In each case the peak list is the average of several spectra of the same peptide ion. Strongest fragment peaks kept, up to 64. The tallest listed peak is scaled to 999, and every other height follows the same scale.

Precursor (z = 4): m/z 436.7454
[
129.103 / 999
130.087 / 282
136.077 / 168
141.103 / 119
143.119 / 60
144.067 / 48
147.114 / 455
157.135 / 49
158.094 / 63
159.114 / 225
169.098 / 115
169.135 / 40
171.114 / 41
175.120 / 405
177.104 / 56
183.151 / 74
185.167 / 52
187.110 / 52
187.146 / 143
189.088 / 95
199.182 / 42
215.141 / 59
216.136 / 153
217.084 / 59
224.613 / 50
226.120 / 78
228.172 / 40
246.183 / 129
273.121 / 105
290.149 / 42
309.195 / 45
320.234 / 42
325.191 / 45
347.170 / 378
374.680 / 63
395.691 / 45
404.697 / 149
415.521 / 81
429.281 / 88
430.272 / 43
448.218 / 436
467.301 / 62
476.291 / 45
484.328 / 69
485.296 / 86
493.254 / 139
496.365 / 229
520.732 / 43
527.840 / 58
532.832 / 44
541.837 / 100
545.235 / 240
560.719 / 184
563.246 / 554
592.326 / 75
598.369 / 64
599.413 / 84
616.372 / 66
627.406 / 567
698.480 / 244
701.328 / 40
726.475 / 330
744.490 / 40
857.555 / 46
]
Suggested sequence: SKTLSVKIPAGVDTGDR
Certainty: 99%
Next best: none found
Modified residues: none | Molecular formula: C74H130N22O26 | Calculated mass: 1742.9527 Da | Bond coverage: 11 of 16 | From protein: Chaperone protein DnaJ (dnaJ, P08622) | Protein positions: 209-225 | Order taken from the database: S1-K2, T3-L4, S5-V6, K7-I8, A10-G11
Ion assignments: 175.120 -> y1, 290.149 -> y2, 347.170 -> y3, 448.218 -> y4, 224.613 -> y4^2+, 563.246 -> y5, 395.691 -> y8^2+, 216.136 -> b2, 430.272 -> b4, 616.372 -> b6, 857.555 -> b8, 429.281 -> b8^2+, 541.837 -> b11^2+, 158.094 -> y1-17, 273.121 -> y2-17, 545.235 -> y5-18, 701.328 -> y7-18, 532.832 -> b11-18^2+, 226.120 -> internal PAG, 325.191 -> internal PAGV

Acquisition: In terms of species, the sample is from Escherichia coli. Method used for fragmentation: HCD.